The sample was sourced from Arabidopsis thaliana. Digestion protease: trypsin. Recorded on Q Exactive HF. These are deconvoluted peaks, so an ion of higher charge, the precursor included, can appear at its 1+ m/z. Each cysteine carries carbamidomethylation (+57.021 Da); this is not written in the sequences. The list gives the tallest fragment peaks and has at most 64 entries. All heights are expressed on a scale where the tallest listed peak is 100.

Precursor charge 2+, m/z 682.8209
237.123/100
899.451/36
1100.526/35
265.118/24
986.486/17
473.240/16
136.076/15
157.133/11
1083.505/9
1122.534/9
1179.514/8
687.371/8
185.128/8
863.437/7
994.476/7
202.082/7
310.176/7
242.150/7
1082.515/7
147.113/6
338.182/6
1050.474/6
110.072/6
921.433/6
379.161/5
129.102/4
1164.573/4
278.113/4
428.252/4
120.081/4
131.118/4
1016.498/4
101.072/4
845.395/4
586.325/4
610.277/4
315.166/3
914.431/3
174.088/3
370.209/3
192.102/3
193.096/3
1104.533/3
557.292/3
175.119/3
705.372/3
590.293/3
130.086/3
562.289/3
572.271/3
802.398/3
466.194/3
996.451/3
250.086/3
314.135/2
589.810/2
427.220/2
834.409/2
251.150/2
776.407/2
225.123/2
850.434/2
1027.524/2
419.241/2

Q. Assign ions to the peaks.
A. y1-H2O 129.102; y1-NH3 130.086; immonium Y 136.076; y1 147.113; internal NS-CO 174.088; internal NS 202.082; a2 237.123; b2 265.118; internal YN 278.113; y2 310.176; internal PDT 314.135; b3 379.161; internal PDTI 427.220; b4 466.194; y3 473.240; y4 586.325; y5 687.371; y6 802.398; y7 899.451; y8 986.486; y9-H2O 1082.515; y9-NH3 1083.505; y9 1100.526

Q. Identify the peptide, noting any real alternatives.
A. TYNSPDTIYYK - 99%

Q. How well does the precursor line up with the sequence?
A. Calculation gives m/z 682.8221, hence an error of -1.7 ppm.

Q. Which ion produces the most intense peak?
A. Assignment for m/z 237.123: a2, i.e. the first 2 residues (TY), charge 1+, minus CO.

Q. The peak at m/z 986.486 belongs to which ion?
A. The ion observed at m/z 986.486 is y8. It represents the last 8 residues (SPDTIYYK), charge 1+.